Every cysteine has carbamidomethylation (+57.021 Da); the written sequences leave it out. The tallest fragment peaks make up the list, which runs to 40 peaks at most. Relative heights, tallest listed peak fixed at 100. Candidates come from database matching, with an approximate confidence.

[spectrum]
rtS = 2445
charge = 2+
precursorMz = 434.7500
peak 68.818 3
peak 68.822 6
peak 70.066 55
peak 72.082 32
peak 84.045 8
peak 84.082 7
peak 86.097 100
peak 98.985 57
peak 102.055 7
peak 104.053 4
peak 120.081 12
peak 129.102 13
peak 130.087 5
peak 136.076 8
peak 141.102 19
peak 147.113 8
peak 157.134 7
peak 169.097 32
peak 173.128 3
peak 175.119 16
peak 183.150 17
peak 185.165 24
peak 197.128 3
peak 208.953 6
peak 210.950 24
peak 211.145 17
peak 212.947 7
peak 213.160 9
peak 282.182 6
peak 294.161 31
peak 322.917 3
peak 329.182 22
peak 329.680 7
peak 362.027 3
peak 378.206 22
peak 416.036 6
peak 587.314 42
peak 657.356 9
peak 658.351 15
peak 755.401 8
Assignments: {"y1": 175.119, "y5": 587.314, "y5²⁺": 294.161, "y6": 658.351, "y6²⁺": 329.680, "y7": 755.401, "y7²⁺": 378.206, "b2": 211.145, "b3": 282.182, "a2": 183.150, "int PA-CO": 141.102, "int PA": 169.097, "imm. P": 70.066, "imm. L/I": 86.097}
Sequences that fit:
- LPAPSIDR, probability 0.60
- another sequence or form, probability 0.40
Observed mass: 867.485 Da

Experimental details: Species: Homo sapiens. Sample conditions: material: erythroid cells differentiated from umbilical cord blood; fraction: SCX fraction 3; method: label-free, Q Exactive. The protein sample was treated with trypsin for digestion. The experiment used HCD for fragmentation.